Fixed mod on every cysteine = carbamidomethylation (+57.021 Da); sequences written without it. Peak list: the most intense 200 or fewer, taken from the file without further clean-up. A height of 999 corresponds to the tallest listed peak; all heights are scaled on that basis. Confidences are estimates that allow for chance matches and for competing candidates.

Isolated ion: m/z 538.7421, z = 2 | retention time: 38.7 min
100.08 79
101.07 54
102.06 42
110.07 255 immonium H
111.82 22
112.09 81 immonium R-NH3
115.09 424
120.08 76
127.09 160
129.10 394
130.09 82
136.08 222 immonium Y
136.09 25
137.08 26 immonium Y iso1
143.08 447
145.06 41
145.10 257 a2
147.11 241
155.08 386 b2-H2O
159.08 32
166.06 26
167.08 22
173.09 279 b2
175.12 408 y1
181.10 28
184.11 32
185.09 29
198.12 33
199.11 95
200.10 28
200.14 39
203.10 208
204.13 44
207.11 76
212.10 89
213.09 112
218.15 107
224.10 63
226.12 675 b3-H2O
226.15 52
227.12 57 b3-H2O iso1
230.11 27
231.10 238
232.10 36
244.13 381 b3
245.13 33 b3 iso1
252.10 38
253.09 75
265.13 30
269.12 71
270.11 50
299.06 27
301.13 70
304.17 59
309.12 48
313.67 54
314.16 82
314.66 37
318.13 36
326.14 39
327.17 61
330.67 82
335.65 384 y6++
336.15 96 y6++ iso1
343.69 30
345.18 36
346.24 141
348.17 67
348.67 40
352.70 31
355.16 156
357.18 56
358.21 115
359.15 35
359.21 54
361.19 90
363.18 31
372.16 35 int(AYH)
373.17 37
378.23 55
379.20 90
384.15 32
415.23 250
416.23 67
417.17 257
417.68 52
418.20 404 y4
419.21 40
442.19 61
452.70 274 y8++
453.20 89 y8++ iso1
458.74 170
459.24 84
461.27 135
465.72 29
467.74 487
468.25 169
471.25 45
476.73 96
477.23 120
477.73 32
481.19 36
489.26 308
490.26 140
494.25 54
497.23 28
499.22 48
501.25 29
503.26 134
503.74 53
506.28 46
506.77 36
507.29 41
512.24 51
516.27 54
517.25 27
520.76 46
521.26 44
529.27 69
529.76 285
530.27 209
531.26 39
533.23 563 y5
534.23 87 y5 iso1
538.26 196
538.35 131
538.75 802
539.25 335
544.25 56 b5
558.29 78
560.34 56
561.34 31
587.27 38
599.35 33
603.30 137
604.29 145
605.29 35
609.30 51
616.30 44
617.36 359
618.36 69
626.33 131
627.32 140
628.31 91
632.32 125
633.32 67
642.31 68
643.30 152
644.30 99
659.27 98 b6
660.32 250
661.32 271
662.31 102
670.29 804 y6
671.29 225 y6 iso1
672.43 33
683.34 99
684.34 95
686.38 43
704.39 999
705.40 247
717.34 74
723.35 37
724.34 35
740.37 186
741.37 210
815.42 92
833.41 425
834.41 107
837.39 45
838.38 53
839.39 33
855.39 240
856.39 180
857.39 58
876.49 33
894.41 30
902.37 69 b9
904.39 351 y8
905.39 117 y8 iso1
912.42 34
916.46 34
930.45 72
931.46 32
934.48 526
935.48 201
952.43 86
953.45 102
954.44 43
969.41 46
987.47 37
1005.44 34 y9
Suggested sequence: ATAYHDGADR (very strong)
Modified residues: none; Formula: C44H65N15O17; Calculated mass: 1075.4683 Da; Mass error: +1.3 ppm; Explained intensity: 27%; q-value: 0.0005; Protein match: Fatty aldehyde dehydrogenase (pRL120235, Q1M4M4); Protein's organism: Rhizobium johnstonii; Observed mass: 1075.470 Da; Termini: one end was not made by the enzyme; Order taken from the database: G7-D9

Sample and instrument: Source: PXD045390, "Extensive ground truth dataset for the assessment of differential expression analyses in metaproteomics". The digesting enzyme was trypsin. Mass spectrometer Orbitrap Exploris 480, fragmentation HCD.